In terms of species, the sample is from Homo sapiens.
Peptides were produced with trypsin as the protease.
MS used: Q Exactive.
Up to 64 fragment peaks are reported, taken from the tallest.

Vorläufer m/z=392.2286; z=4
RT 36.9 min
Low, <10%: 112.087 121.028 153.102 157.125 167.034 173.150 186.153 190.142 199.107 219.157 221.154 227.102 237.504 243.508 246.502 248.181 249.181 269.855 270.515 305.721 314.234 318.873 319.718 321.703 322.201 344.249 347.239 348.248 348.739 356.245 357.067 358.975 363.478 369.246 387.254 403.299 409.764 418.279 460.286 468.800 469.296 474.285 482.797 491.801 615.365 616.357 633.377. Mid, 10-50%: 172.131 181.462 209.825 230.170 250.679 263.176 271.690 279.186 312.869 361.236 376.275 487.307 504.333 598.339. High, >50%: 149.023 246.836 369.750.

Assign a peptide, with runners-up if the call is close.
[TMT6plex]-RRLT[Phospho]PEQK[TMT6plex]
Posterior probability: 99%

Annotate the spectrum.
y(1) +K[TMT6plex] at 376.275; y(2) +Q at 504.333; y(3) +E at 633.377; b(2)²⁺ +[TMT6plex]-RR at 271.690; b(2)³⁺ at 181.462; b(3)³⁺ +L at 219.157; y(2)-NH3 at 487.307; y(3)-H2O at 615.365; b(2)-NH3²⁺ at 263.176; b(3)-NH3²⁺ at 319.718; b(4)-H3PO4²⁺ at 369.750; b(5)-H3PO4²⁺ at 418.279; b(6)-H3PO4²⁺ at 482.797; imm. R-NH3 at 112.087; whole tag at 230.170

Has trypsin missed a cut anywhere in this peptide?
2, C-terminal to R1 and R2.